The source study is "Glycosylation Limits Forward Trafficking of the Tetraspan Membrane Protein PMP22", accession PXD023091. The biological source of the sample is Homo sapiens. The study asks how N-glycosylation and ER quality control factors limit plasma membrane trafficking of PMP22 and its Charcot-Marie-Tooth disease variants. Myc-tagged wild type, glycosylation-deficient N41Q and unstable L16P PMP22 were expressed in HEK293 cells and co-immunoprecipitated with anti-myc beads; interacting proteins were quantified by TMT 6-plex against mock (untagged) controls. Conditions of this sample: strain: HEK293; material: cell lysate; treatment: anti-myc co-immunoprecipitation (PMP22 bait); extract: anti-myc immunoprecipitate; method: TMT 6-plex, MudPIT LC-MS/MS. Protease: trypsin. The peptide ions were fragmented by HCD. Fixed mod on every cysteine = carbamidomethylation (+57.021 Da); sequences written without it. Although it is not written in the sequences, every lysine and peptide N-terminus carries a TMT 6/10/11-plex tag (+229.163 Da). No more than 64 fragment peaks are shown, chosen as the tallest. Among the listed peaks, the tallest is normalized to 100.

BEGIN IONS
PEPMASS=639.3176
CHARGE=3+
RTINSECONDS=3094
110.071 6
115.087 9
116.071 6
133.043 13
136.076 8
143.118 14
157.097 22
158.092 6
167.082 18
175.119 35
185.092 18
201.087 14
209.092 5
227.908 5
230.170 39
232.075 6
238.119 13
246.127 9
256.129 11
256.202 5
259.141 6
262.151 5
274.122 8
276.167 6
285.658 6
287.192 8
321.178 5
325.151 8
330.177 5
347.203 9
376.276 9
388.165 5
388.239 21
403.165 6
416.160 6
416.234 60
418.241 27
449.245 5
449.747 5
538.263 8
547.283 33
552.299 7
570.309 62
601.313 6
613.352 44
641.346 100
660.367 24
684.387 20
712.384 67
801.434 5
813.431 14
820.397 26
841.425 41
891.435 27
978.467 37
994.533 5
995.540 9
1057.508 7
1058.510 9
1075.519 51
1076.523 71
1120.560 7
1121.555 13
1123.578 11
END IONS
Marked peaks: {"175.119": "y1", "276.167": "y2", "347.203": "y3", "418.241": "y4", "547.283": "y5", "660.367": "y6", "820.397": "y7", "891.435": "y8", "978.467": "y9", "1075.519": "y10", "538.263": "y10^2", "287.192": "b1", "416.234": "b2", "570.309": "b4", "641.346": "b5", "712.384": "b6", "841.425": "b7", "158.092": "y1-17", "259.141": "y2-17", "330.177": "y3-17", "1057.508": "y10-18", "552.299": "b4-18", "388.239": "a2", "613.352": "a5", "684.387": "a6", "813.431": "a7", "157.097": "PS-28 internal", "167.082": "PS-18 internal", "185.092": "PS internal", "201.087": "AE internal", "232.075": "AC internal", "238.119": "PSA-18 internal", "246.127": "CL-28 internal", "256.129": "PSA internal", "274.122": "CL internal", "403.165": "CLE internal", "416.160": "PSAC internal", "133.043": "C(cam) immonium", "230.170": "intact tag", "1058.510": "y10-18 iso1"}
Assignment: GEPGAAEPSACLEAATR - very strong, 99%
Mods: only the fixed ones | Monoisotopic mass: 1914.9308 Da | Precursor mass error: +0.1 ppm | Matched intensity: 80% | Bonds covered: 15 of 16 | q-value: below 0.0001 | Order not fixed by the main ion series: P3-G4